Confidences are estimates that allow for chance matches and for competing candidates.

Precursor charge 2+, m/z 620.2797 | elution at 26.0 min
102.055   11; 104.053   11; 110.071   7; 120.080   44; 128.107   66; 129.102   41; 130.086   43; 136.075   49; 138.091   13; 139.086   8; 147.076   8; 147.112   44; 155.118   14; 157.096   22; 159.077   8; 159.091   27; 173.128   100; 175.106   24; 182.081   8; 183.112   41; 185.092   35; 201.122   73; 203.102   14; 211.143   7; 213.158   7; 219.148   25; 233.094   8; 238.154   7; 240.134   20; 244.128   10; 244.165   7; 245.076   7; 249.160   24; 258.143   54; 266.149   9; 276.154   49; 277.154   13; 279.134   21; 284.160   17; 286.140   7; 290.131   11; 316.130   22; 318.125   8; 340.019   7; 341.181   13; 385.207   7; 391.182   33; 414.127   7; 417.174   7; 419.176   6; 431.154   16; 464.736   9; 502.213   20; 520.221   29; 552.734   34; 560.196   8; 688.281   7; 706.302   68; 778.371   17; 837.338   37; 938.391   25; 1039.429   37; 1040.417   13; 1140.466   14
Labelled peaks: y(1) +K at 147.112 | y(2) +E at 276.154 | y(3) +D at 391.182 | y(4) +E at 520.221 | y(5) +W at 706.302 | y(6) +M at 837.338 | y(6)++ at 419.176 | y(7) +T at 938.391 | y(8) +T at 1039.429 | y(9) +T at 1140.466 | b(2) +VT at 201.122 | y(1)-H2O at 129.102 | y(1)-NH3 at 130.086 | y(2)-H2O at 258.143 | y(4)-H2O at 502.213 | y(5)-H2O at 688.281 | b(2)-H2O at 183.112 | b(3)-H2O at 284.160 | b(4)-H2O at 385.207 | a(2) at 173.128 | int. TT-CO at 175.106 | int. TT-H2O at 185.092 | int. TT at 203.102 | int. TM at 233.094 | int. ED at 245.076 | int. MW-CO at 290.131 | int. WE at 316.130 | int. MW at 318.125 | int. WED at 431.154 | int. WEDE at 560.196 | imm(E) at 102.055 | imm(M) at 104.053 | imm(W) at 159.091
Best hit: VTTTMWEDEK
Match confidence: high, 99%
Runners-up: -
Mods: none
Theoretical neutral mass: 1238.5489 Da
Precursor mass error: -3.3 ppm
Intensity explained: 65%
Bonds covered: 9 of 9
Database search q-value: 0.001
Protein: Sok2 protein (DASC09_022350, A0AAV5QKM6)
Location: 206-215
Precursor neutral mass: 1238.545 Da
Order not fixed by the main ion series: none

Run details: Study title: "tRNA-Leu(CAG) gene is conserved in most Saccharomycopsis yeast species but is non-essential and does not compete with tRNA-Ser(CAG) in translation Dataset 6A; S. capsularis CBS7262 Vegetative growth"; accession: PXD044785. Origin (species): Saccharomycopsis capsularis. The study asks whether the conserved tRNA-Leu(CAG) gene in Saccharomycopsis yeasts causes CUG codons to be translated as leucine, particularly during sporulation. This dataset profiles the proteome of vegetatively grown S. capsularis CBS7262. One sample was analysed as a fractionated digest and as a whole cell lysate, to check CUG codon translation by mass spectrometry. Sample conditions: strain: CBS7262; material: cells; time: vegetative growth, 3 days; medium: YPD agar. Proteins were cut into peptides with trypsin. Acquired on Q Exactive with HCD.